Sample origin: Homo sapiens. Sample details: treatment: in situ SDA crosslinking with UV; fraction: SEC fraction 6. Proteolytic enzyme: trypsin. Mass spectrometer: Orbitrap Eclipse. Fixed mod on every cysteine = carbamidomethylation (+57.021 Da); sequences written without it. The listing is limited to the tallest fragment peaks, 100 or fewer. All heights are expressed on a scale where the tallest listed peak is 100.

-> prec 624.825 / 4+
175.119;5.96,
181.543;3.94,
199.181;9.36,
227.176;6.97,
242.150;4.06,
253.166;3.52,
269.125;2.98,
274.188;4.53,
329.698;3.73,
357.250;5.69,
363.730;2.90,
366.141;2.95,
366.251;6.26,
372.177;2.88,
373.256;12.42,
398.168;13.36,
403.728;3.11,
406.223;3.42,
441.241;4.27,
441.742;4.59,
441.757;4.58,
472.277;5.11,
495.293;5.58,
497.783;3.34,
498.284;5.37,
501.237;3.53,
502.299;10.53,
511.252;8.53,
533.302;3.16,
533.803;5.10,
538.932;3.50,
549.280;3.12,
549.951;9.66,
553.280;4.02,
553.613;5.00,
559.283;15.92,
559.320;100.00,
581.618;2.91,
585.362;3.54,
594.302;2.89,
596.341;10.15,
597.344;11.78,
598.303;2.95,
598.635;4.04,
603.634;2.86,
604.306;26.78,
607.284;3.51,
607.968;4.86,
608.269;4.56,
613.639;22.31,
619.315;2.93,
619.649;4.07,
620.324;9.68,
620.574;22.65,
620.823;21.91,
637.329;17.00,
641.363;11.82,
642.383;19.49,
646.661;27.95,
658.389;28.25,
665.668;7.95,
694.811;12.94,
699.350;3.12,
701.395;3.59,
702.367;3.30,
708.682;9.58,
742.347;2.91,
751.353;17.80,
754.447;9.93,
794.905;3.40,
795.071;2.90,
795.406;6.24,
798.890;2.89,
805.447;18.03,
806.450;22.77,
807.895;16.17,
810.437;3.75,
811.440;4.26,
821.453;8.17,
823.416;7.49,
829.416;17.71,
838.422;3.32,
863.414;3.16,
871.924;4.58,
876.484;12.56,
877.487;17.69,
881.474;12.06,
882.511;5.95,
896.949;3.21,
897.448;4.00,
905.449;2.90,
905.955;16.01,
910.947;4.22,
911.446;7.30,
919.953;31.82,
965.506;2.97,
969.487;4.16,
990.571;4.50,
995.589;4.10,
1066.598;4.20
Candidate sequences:
#1 LLREELQLLQEQGSYVGEVVR with a calcium ion in place of two protons (+37.947 Da) (unlocalised): 90%
Protein match: 26S proteasome regulatory subunit 8 (PSMC5, P62195)
Species: Homo sapiens
Measured neutral mass: 2495.271 Da
Peaks accounted for: y5 559.320, b15²⁺ 919.953, y6 658.389, parent-NH3⁴⁺ 620.574, parent-NH3⁴⁺ iso1 620.823, y13²⁺ 751.353, b14-H2O²⁺ 829.416, y14²⁺ 807.895, y12²⁺ 694.811, y3 373.256, b5 641.363, y4 502.299, b6 754.447, parent-H2O⁴⁺ 620.324, a2 199.181, y7 821.453, b15-NH3²⁺ 911.446, b2 227.176, b3-NH3 366.251, y20³⁺ iso1 795.406, y1 175.119, b7 882.511, b4-NH3 495.293, y15²⁺ 871.924, b7²⁺ 441.757, y2 274.188, b15-H2O²⁺ 910.947, b16²⁺ 969.487, b8 995.589, int LQ 242.150, y6²⁺ 329.698, b13²⁺ 794.905, b14²⁺ 838.422, b11²⁺ 702.367, y15-NH3²⁺ 863.414, y9 965.506, y13-H2O²⁺ 742.347, y20³⁺ 795.071, y14-H2O²⁺ 798.890, int EEL 372.177